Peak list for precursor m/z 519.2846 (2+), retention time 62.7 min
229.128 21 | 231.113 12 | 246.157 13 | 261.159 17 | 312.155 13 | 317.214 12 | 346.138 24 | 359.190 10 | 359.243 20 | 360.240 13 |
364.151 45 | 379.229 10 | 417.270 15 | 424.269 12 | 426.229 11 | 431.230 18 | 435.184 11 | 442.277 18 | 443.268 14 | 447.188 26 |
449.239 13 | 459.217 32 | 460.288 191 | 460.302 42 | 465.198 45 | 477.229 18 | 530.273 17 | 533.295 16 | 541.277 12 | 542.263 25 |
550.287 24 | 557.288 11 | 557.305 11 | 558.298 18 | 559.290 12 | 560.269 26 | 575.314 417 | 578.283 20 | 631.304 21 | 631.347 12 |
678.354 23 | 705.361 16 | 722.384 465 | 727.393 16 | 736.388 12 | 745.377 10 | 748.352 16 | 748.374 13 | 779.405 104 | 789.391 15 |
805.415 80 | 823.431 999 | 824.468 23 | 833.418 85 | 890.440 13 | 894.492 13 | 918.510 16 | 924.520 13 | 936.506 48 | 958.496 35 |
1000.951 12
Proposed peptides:
#1 TLTFDTIAR - almost certain
Formula: C46H76N12O15
Intensity explained: 73%
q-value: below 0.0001
Protein match: Probable 26S proteasome regulatory subunit rpn9 (rpn9, Q9US13)
Position in protein: 295-303
Species: Schizosaccharomyces pombe
Order taken from the database: T1-L2, A8-R9
Explained peaks:
229.128 y2-NH3
246.157 y2
346.138 internal TFD-H2O
359.243 y3
364.151 internal TFD
442.277 y4-H2O
460.288 y4
465.198 internal TFDT
550.287 a5
557.305 y5-H2O
560.269 b5-H2O
575.314 y5
578.283 b5
705.361 y6-NH3
722.384 y6
805.415 y7-H2O
823.431 y7
918.510 y8-H2O

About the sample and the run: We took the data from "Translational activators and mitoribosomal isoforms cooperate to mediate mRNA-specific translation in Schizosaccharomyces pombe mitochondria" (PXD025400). Sample organism: Schizosaccharomyces pombe 927. The study identifies translational activators (Cbp7, Cbp8) and partners controlling Cytb and Cox1 synthesis in fission yeast mitochondria. cMyc-tagged Cbp7, Mrh5 and Ppr4 were immunoprecipitated from mitochondrial extracts, with an untagged wild type as control, and co-purifying proteins were identified by LC-MS/MS. Sample details: material: mitochondria; extract: anti-cMyc immunoprecipitate. Digestion enzyme: trypsin. MS used: timsTOF Pro.